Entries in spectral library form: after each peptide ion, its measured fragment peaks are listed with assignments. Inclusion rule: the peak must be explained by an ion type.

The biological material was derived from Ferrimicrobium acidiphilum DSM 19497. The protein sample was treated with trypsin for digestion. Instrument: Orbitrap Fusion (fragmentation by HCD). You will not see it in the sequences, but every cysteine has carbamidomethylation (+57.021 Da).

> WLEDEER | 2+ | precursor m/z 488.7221
{159.092, 7871} = immonium W
{175.119, 1420} = y1
{304.161, 2397} = y2
{415.193, 1450} = y3-H2O
{433.205, 3647} = y3
{548.232, 10000} = y4
Conf.: 98%

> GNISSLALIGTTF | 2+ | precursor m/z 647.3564
{120.081, 3596} = immonium F
{166.086, 5234} = y1
{172.072, 8667} = b2
{203.104, 2303} = int(TT)
{249.124, 3945} = y2-H2O
{267.135, 10000} = y2
{285.157, 2998} = b3
{372.191, 1964} = b4
{407.194, 3582} = y4-H2O
{520.275, 2979} = y5-H2O
{538.287, 2507} = y5
{626.319, 3481} = b7-NH3
{643.340, 2306} = b7
{651.382, 2136} = y6
{739.404, 2573} = b8-NH3
{756.429, 4265} = b8
Conf.: 99%

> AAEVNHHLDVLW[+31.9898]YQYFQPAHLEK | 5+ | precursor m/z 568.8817
{276.135, 1288} = int(FQ)
{283.145, 1346} = int(YF-CO)
{292.131, 550} = int(YQ)
{311.140, 654} = int(YF)
{347.699, 756} = y6++
{389.240, 452} = y3
{402.723, 816} = y7-H2O++
{403.217, 1572} = y7-NH3++
{419.242, 440} = int(PAHL)
{439.199, 696} = int(QYF)
{485.263, 868} = y8++
{494.238, 3066} = b9++
{526.300, 745} = y4
{543.772, 5571} = b10++
{548.284, 590} = int(PAHLE)
{566.795, 2153} = y9++
{597.340, 385} = y5
{600.315, 3733} = b11++
{621.819, 845} = y10-H2O++
{622.313, 2773} = y10-NH3++
{694.391, 10000} = y6
{709.350, 6704} = b12++
{759.360, 300} = b7
{790.883, 1074} = b13++
{804.435, 511} = y7-H2O
{805.423, 1636} = y7-NH3
{822.451, 1089} = y7
{854.913, 750} = b14++
{855.408, 1285} = b8-NH3
{872.437, 588} = b8
{969.514, 1083} = y8
{987.474, 789} = b9
{1086.539, 1094} = b10
{1199.624, 781} = b11
{1243.610, 351} = y10-NH3
Conf.: 90%

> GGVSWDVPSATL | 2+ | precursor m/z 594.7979
{132.102, 1299} = y1
{159.091, 500} = immonium W
{173.093, 431} = int(AT)
{185.094, 377} = int(PS)
{187.107, 355} = int(VS)
{214.119, 567} = b3
{215.139, 569} = y2-H2O
{233.150, 2379} = y2
{238.119, 788} = int(PSA-H2O)
{256.130, 991} = int(PSA)
{274.121, 424} = int(SW)
{301.151, 991} = b4
{304.185, 340} = y3
{357.178, 1797} = int(PSAT)
{373.212, 444} = y4-H2O
{389.147, 1323} = int(SWD)
{470.262, 2839} = y5-H2O
{488.273, 10000} = y5
{584.248, 1598} = b6-H2O
{587.340, 1078} = y6
{602.261, 847} = b6
{683.314, 1432} = b7-H2O
{684.355, 837} = y7-H2O
{701.327, 2108} = b7
{956.450, 1261} = b10
{1039.488, 497} = b11-H2O
Conf.: 99%